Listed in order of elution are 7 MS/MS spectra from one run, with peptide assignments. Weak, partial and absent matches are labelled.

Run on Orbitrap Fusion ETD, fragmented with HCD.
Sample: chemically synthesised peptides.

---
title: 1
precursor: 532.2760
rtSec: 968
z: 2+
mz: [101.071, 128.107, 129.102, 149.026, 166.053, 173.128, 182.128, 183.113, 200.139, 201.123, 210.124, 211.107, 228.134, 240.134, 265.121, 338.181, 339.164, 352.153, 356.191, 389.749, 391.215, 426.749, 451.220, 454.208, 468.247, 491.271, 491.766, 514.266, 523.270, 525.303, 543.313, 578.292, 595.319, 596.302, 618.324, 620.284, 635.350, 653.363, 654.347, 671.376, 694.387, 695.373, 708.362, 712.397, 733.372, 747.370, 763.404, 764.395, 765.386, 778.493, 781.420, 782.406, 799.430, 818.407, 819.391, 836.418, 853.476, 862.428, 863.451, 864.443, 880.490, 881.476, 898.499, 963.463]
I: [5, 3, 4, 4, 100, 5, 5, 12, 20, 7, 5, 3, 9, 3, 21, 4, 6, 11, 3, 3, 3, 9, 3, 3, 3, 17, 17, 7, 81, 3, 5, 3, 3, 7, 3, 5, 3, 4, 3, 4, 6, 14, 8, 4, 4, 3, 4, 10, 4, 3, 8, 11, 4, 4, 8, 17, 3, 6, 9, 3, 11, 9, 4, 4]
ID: QVQKEVSVM(+15.99)
Confidence: very strong
Alternatives: n/a
Fragment ions: {"a1": 101.071, "y1": 166.053, "a2": 200.139, "y2-CH4SO": 201.123, "b2-H2O": 210.124, "b2-NH3": 211.107, "b2": 228.134, "y2": 265.121, "b3-H2O": 338.181, "b3-NH3": 339.164, "y3": 352.153, "b3": 356.191, "b7-H2O(2+)": 391.215, "y4": 451.220, "y8(2+)": 468.247, "prec-H2O(2+)": 523.270, "b5-H2O": 595.319, "b5-NH3": 596.302, "b6-H2O": 694.387, "b6-NH3": 695.373, "y6": 708.362, "b6": 712.397, "b7-H2O": 781.420, "b7-NH3": 782.406, "b7": 799.430, "y7-H2O": 818.407, "y7-NH3": 819.391, "y7": 836.418, "b8-H2O": 880.490, "b8-NH3": 881.476, "b8": 898.499}

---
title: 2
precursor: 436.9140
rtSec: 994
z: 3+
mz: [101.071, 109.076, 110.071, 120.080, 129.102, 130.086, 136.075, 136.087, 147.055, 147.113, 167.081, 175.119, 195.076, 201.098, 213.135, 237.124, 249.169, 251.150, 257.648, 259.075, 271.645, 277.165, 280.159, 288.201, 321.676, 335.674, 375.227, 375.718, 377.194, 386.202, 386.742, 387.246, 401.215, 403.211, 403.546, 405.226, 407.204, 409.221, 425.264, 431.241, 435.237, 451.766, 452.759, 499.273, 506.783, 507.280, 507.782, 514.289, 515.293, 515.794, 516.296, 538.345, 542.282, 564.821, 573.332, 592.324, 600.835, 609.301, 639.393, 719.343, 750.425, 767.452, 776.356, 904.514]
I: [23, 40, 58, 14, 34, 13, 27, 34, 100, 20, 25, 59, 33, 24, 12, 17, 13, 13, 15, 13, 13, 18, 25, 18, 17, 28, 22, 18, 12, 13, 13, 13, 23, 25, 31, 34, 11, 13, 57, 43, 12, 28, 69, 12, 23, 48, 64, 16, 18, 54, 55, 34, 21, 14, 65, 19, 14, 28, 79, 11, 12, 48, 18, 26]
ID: (+26.02)-HIQHQTIHIR
Confidence: moderate
Alternatives: n/a
Fragment ions: {"Imm-Q": 101.071, "Imm-H": 110.071, "a1": 136.087, "y1": 175.119, "y3(2+)": 213.135, "a2": 249.169, "internal IH": 251.150, "b4(2+)": 271.645, "b2": 277.165, "y2": 288.201, "b5(2+)": 335.674, "y6-H2O(2+)": 375.227, "y6-NH3(2+)": 375.718, "b6-H2O(2+)": 377.194, "b6(2+)": 386.202, "b3": 405.226, "y3": 425.264, "prec-NH3(3+)": 431.241, "y7(2+)": 452.759, "y8-H2O(2+)": 507.782, "a4": 514.289, "y4": 538.345, "b4": 542.282, "y9-NH3(2+)": 564.821, "y9(2+)": 573.332, "y5": 639.393, "y6-NH3": 750.425, "y6": 767.452, "y7": 904.514}

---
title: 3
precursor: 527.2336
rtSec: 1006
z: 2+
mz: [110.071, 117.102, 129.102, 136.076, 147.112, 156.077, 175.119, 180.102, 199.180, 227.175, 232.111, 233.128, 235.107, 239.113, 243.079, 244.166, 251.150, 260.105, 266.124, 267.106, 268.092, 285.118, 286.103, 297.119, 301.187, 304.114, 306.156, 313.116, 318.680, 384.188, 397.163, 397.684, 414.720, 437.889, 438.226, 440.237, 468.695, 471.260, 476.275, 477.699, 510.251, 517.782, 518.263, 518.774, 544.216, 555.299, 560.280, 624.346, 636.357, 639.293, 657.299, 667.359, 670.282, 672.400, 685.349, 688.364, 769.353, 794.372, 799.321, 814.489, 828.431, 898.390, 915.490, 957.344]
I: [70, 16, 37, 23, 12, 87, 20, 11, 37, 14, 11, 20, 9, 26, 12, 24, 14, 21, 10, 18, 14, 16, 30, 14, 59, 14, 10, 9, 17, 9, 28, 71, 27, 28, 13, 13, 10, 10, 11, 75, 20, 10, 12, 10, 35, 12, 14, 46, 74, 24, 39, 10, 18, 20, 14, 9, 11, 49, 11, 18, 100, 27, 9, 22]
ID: VC(+57.02)HLC(+57.02)VEH
Confidence: very strong
Alternatives: n/a
Fragment ions: {"Imm-H": 110.071, "y1": 156.077, "a2": 232.111, "internal HL": 251.150, "b2": 260.105, "y2-H2O": 267.106, "y2": 285.118, "y3": 384.188, "b3": 397.163, "y6(2+)": 397.684, "y7-H2O(2+)": 468.695, "y7(2+)": 477.699, "b4": 510.251, "y4": 544.216, "y5-H2O": 639.293, "y5": 657.299, "b5": 670.282, "b6": 769.353, "y6": 794.372, "b7": 898.390}

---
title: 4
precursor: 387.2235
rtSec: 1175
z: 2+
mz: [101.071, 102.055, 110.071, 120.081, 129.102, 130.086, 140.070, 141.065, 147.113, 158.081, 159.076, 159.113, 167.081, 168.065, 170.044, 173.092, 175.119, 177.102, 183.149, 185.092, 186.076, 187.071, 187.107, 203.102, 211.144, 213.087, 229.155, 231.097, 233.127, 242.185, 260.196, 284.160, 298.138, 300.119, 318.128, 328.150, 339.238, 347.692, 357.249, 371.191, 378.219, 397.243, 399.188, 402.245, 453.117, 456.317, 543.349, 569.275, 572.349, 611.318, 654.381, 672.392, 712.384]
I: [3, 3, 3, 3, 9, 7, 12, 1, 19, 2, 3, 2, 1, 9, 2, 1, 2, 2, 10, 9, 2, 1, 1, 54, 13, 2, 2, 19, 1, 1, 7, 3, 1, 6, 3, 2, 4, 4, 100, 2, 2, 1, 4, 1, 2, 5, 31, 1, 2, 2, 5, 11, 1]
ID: TESVPLK
Confidence: very strong
Alternatives: n/a
Fragment ions: {"Imm-E": 102.055, "y1-H2O": 129.102, "y1-NH3": 130.086, "y1": 147.113, "internal SV-CO": 159.113, "internal PL-CO": 183.149, "internal SV": 187.107, "a2": 203.102, "internal PL": 211.144, "b2-H2O": 213.087, "b2": 231.097, "y2-H2O": 242.185, "y2": 260.196, "internal SVP": 284.160, "b3-H2O": 300.119, "b3": 318.128, "y3-H2O": 339.238, "y3": 357.249, "prec-H2O(2+)": 378.219, "internal SVPL": 397.243, "b4-H2O": 399.188, "y4": 456.317, "y5": 543.349, "y6-H2O": 654.381, "y6": 672.392}

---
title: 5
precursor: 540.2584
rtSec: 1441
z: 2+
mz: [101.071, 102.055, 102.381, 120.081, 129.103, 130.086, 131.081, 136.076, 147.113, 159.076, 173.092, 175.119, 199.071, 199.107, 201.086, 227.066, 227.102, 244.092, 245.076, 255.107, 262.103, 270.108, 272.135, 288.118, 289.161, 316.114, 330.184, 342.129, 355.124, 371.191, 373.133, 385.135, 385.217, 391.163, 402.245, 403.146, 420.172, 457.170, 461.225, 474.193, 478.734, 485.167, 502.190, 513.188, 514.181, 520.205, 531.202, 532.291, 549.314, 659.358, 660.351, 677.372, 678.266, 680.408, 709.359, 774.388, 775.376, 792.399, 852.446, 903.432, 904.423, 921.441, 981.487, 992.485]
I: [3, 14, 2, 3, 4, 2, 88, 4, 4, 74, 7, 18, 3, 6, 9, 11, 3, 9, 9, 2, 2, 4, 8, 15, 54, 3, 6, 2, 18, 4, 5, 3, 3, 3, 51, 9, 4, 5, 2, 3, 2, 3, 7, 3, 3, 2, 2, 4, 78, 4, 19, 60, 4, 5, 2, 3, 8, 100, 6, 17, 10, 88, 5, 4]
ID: AESDQFINR
Confidence: very strong
Alternatives: n/a
Fragment ions: {"Imm-Q": 101.071, "Imm-E": 102.055, "Imm-F": 120.081, "a2": 173.092, "y1": 175.119, "b2": 201.086, "internal DQ": 244.092, "b3-H2O": 270.108, "y2-NH3": 272.135, "b3": 288.118, "y2": 289.161, "b4-H2O": 385.135, "y3-NH3": 385.217, "internal DQF": 391.163, "y3": 402.245, "b4": 403.146, "b5-H2O": 513.188, "b5-NH3": 514.181, "b5": 531.202, "y4-NH3": 532.291, "y4": 549.314, "y5-NH3": 660.351, "y5": 677.372, "b6": 678.266, "y6-H2O": 774.388, "y6-NH3": 775.376, "y6": 792.399}

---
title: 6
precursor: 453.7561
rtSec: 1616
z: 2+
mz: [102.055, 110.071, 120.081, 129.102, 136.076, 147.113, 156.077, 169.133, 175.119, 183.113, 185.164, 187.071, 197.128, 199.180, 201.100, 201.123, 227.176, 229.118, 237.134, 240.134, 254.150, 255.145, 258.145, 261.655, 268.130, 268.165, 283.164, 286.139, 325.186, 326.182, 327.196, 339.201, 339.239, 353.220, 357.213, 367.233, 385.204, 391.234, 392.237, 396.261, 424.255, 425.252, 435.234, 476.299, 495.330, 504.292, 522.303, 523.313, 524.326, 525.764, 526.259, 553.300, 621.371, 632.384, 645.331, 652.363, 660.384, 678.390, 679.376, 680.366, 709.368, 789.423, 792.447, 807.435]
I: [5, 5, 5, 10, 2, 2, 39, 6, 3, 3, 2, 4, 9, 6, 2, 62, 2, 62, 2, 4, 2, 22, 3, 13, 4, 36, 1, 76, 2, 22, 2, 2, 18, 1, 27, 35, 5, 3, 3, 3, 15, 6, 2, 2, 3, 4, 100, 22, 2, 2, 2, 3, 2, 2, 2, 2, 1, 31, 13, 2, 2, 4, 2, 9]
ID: VEGVPVAVH
Confidence: very strong
Alternatives: n/a
Fragment ions: {"Imm-E": 102.055, "Imm-H": 110.071, "y1": 156.077, "internal VP-CO": 169.133, "internal EG": 187.071, "internal VP": 197.128, "a2": 201.123, "b2": 229.118, "y2-H2O": 237.134, "internal GVP": 254.150, "y2": 255.145, "a3": 258.145, "y5(2+)": 261.655, "b3-H2O": 268.130, "internal PVA": 268.165, "b3": 286.139, "y3": 326.182, "internal GVPV": 353.220, "a4": 357.213, "internal VPVA": 367.233, "b4": 385.204, "y4": 425.252, "y5": 522.303, "y5+i": 523.313, "y6": 621.371, "b7": 652.363, "y7": 678.390, "y8-H2O": 789.423, "y8": 807.435}

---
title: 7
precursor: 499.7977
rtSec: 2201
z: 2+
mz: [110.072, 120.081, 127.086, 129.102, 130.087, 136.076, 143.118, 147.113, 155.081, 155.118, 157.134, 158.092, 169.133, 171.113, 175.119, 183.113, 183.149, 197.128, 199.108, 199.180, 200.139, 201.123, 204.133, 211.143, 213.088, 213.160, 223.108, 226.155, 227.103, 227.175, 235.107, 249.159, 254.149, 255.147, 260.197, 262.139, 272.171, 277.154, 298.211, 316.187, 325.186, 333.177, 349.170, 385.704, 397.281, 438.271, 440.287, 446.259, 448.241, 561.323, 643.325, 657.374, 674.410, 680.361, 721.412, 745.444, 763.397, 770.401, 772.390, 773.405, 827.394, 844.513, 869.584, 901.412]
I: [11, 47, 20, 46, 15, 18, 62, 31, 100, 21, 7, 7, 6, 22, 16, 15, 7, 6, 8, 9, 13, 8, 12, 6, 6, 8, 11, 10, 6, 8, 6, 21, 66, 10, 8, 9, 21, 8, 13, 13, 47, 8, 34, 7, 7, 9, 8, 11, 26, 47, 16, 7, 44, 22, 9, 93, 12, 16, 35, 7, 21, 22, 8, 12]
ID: (+26.02)-AGVAILVSDK
Confidence: strong
Alternatives: n/a
Fragment ions: {"a2": 127.086, "y1-H2O": 129.102, "y1-NH3": 130.087, "internal VA-CO": 143.118, "y1": 147.113, "b2": 155.081, "internal VA": 171.113, "internal IL-CO": 199.180, "internal LV": 213.160, "a3": 226.155, "internal IL": 227.175, "b3": 254.149, "y2": 262.139, "internal AIL": 298.211, "b4": 325.186, "y3": 349.170, "internal VAIL": 397.281, "b5": 438.271, "y4": 448.241, "y5": 561.323, "y6": 674.410, "y7": 745.444, "y8": 844.513}